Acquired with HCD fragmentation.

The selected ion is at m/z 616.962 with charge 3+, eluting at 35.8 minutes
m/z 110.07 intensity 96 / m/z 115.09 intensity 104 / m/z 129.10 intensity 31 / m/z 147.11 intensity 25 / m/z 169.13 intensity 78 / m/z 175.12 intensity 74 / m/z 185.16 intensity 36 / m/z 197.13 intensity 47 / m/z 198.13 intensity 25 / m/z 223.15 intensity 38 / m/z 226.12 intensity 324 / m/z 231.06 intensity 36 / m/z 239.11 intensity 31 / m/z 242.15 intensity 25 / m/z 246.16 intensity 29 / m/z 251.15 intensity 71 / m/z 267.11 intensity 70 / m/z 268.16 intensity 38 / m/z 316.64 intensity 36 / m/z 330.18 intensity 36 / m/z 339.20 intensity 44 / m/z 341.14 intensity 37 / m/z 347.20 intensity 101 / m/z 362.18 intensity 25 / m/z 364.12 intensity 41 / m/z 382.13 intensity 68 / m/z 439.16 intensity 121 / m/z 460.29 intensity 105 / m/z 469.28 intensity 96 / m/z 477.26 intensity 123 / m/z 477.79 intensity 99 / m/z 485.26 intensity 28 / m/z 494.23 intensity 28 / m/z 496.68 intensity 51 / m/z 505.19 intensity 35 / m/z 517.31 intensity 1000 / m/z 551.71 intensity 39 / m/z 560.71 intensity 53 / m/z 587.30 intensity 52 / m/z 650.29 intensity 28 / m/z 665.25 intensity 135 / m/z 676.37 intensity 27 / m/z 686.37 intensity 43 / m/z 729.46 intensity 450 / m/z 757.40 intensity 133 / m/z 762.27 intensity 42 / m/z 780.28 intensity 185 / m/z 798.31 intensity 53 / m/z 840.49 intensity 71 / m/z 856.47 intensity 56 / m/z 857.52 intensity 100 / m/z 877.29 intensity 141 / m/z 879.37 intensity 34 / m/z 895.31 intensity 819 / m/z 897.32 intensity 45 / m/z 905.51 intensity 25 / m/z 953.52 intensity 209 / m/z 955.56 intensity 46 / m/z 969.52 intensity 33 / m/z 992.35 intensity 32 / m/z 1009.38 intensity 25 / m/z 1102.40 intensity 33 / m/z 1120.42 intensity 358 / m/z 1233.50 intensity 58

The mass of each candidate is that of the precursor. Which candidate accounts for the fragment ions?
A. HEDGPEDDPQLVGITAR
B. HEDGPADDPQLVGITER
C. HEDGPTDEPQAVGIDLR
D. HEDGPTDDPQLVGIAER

HEDGPEDDPQLVGITAR, option A. Looking at matched b and y ions, we get 19 for A, 4 for B, 4 for C and 4 for D.

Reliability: 0.99
Explained peaks: imm(H) at 110.07, y1 at 175.12, internal PQ-CO at 198.13, internal PQ at 226.12, internal DD at 231.06, a2 at 239.11, internal QL at 242.15, y2 at 246.16, b2 at 267.11, y3-NH3 at 330.18, internal PQL at 339.20, internal DPQ at 341.14, y3 at 347.20, b3-H2O at 364.12, b3 at 382.13, b4 at 439.16, y4 at 460.29, y9-NH3²⁺ at 469.28, y9²⁺ at 477.79, b9²⁺ at 496.68, y5 at 517.31, b10-H2O²⁺ at 551.71, b10²⁺ at 560.71, b6 at 665.25, y7 at 729.46, b7-H2O at 762.27, b7 at 780.28, y8-NH3 at 840.49, y8 at 857.52, b8-H2O at 877.29, b8 at 895.31, b9 at 992.35, b10-H2O at 1102.40, b10 at 1120.42, b11 at 1233.50